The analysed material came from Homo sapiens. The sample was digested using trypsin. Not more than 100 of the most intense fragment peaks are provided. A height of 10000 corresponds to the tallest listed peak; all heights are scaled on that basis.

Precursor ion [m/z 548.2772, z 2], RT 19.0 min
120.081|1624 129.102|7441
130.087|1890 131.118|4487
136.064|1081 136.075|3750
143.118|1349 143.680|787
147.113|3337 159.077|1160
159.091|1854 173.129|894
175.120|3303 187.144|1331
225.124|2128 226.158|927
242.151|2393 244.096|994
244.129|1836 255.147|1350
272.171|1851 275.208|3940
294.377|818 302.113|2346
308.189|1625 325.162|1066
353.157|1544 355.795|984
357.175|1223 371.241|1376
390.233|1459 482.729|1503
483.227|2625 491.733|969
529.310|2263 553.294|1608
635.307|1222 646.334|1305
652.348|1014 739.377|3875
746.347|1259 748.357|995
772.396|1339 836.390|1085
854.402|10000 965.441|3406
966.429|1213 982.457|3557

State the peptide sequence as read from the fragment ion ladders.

The neutral mass is 1094.540 Da for the 2+ precursor at m/z 548.2772.

y ions in order from the C-terminus, measured from water plus a proton (19.018):
y1 147.113: +128.095 = K
y2 275.208: +128.095 = K
y3 390.233: +115.025 = D
y4 553.294: +163.061 = Y
y5 739.377: +186.083 = W
y6 854.402: +115.025 = D
y7 982.457: +128.055 = Q
Step from the final y ion to the whole peptide (MH+): 113.09 = L/I

From the N-terminus, the b series, with one proton (1.007) as its origin:
b2 242.151: +241.144 = a gap that may be L/I + Q (this step gives no order)
b3 357.175: +115.024 = D

The peptide matched here is IQDWYDKK; its mass is calculated as 1094.540 Da. Note that the steps do not separate L from I.

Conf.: 0.99
Assigned peaks: 129.102 y1-H2O | 130.087 y1-NH3 | 136.075 Imm-Y | 147.113 y1 | 159.091 Imm-W | 225.124 b2-NH3 | 242.151 b2 | 244.129 int. DK | 275.208 y2 | 302.113 int. DW | 357.175 b3 | 390.233 y3 | 482.729 y7-H2O^2+ | 483.227 y7-NH3^2+ | 491.733 y7^2+ | 553.294 y4 | 739.377 y5 | 836.390 y6-H2O | 854.402 y6 | 965.441 y7-NH3 | 982.457 y7